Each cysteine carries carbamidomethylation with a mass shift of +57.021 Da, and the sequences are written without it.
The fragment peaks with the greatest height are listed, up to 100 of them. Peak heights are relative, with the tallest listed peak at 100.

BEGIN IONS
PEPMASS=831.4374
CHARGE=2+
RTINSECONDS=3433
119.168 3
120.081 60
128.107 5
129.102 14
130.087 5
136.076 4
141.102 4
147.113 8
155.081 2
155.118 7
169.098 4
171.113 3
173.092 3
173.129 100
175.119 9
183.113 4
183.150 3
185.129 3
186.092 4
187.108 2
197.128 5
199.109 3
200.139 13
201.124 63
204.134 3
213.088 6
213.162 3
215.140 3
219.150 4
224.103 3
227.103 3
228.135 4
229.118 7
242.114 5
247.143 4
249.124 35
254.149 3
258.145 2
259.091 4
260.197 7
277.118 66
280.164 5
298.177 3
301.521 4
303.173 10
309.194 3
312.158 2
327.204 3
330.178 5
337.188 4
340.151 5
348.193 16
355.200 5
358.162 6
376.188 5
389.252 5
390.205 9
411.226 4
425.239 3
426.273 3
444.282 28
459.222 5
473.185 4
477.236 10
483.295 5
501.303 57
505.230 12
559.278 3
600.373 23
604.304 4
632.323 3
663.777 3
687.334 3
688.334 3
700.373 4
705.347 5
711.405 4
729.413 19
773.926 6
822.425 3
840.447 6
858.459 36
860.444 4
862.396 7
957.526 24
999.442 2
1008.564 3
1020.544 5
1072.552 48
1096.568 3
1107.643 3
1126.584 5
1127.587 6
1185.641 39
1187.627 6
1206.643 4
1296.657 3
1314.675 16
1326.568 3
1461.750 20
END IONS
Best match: TVFELDVEEVGPSLK
Chance of being right: 99%
Also possible: none close
Molecular formula: C75H120N16O26
Monoisotopic mass: 1660.8560 Da
Error: +2.6 ppm
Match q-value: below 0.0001
Neutral mass: 1660.860 Da
Stretches of unproven order: T1-V2, P12-S13
Peak annotations:
120.081  F immonium
129.102  y1-18
130.087  y1-17
147.113  y1
155.081  int GP
173.129  a2
183.113  b2-18
201.124  b2
219.150  int VF-28
224.103  int GPS-18
229.118  int LD
242.114  int GPS
247.143  int VF
249.124  int FE-28
254.149  int VGP
259.091  int EE
260.197  y2
277.118  int FE
280.164  int PSL-18
298.177  int PSL
330.178  b3-18
340.151  int ELD-18
348.193  b3
355.200  int GPSL
358.162  int ELD
376.188  int VFE
390.205  int FEL
426.273  y4-18
444.282  y4
459.222  b4-18
473.185  int DVEE
477.236  b4
483.295  y5-18
501.303  y5
505.230  int FELD
600.373  y6
687.334  b6-18
705.347  b6
711.405  y7-18
729.413  y7
822.425  parent-18^2+
840.447  y8-18
858.459  y8
957.526  y9
1072.552  y10
1185.641  y11
1314.675  y12
1461.750  y13

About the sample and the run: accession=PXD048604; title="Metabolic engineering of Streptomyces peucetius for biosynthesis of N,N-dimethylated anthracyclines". Biological source: Streptomyces peucetius subsp. caesius. Cleaved with trypsin. MS/MS on Q Exactive HF, fragmentation by HCD.